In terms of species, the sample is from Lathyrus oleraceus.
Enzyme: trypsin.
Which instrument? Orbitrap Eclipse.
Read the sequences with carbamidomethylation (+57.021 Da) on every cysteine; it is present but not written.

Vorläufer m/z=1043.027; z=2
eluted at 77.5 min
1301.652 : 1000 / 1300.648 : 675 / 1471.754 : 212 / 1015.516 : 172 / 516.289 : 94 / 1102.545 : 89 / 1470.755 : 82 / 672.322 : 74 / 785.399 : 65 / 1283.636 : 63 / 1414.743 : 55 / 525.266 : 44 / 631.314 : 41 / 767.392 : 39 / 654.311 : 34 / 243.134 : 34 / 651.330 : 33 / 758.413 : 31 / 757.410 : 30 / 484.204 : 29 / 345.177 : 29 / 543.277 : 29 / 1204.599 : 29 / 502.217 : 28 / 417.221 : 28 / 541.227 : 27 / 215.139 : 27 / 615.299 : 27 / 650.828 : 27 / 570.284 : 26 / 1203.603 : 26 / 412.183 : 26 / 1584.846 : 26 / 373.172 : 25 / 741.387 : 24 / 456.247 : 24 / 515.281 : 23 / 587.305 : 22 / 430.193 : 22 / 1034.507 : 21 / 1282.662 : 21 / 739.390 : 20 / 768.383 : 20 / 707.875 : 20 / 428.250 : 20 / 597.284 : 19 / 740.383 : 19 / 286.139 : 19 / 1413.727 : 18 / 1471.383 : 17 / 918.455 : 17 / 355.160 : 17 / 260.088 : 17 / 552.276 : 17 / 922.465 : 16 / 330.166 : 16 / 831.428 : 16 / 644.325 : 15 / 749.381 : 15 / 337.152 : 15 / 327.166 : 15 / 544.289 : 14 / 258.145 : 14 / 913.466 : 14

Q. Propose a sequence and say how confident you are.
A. LESN[+0.9840]GIGLPTSPSSLDVQNR
Reliability: confident, 98%

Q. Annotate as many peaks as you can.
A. 215.139 a2 | 243.134 b2 | 260.088 SN[+0.9840]G internal | 286.139 N[+0.9840]GI internal | 330.166 b3 | 373.172 SN[+0.9840]GI internal | 417.221 y3 | 456.247 LDVQ internal | 484.204 b5-H2O | 502.217 b5 | 516.289 y4 | 587.305 a6 | 597.284 b6-H2O | 615.299 b6 | 631.314 y5 | 644.325 a7 | 650.828 y12^2 | 651.330 y12^2 M+1 | 654.311 b7-H2O | 672.322 b7 | 757.410 a8 | 767.392 b8-H2O | 768.383 b8-NH3 | 785.399 b8 | 831.428 y7 | 918.455 y8 | 1015.516 y9 | 1034.507 precursor-NH3^2 | 1102.545 y10 | 1203.603 y11 | 1204.599 y11 M+1 | 1283.636 y12-NH3 | 1300.648 y12 | 1301.652 y12 M+1 | 1413.727 y13 | 1470.755 y14

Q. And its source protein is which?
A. Rhodanese domain-containing protein (KIW84_052980, A0A9D4WRC5, Pisum sativum), residues 566 to 585.